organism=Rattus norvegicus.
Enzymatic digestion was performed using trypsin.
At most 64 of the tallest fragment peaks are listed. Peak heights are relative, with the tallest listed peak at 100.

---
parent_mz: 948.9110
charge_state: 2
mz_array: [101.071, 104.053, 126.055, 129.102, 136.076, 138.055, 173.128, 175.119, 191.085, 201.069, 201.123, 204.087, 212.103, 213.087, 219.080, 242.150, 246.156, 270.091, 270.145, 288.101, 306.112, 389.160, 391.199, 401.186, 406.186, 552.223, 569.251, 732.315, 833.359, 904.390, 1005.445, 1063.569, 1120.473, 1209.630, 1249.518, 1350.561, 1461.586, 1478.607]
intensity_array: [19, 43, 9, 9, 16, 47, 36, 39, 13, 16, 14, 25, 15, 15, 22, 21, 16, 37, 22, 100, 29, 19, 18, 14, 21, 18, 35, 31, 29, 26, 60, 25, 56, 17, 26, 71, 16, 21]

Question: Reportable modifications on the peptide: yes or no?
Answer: Yes, as follows: carbamidomethylation on C14.

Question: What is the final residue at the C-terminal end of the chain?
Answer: R = arginine.

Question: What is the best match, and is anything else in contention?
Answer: MSSLQTEDTATYYC[+57.0215]AR
Probability: 0.99

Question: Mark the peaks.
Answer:
y1	175.12
y2	246.16
y3	406.19
y4	569.25
y5	732.32
y6	833.36
y7	904.39
y8	1005.45
y9	1120.47
y10	1249.52
y11	1350.56
b2	219.08
b3	306.11
y3-NH3	389.16
y4-NH3	552.22
y12-NH3	1461.59
b2-H2O	201.07
b3-H2O	288.10
b4-H2O	401.19
a2	191.09
SL-CO internal	173.13
SL internal	201.12
LQ internal	242.15
Imm-Q	101.07
Imm-M	104.05
Imm-Y	136.08

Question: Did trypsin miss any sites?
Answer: Zero.

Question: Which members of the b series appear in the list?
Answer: b2 and b3.